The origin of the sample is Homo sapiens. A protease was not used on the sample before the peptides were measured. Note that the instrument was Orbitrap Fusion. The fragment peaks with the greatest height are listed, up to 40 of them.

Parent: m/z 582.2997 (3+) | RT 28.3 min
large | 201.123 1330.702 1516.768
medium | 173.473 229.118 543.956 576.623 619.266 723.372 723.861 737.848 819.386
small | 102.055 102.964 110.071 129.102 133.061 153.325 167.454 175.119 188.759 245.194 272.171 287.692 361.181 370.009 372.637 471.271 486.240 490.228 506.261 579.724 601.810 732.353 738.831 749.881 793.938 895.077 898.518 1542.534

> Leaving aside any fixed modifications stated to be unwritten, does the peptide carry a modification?
No, none to report.

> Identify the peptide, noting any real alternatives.
DLADKRQVSIEEGER [99%]

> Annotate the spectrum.
y1 175.12
y3 361.18
y4 490.23
y5 619.27
y6 732.35
y7 819.39
y10++ 601.81
y11 1330.70
y12++ 723.37
y13 1516.77
y13+++ 506.26
y14+++ 543.96
b2 229.12
y13-H2O++ 749.88
a2 201.12
p-NH3+++ 576.62
E immonium 102.06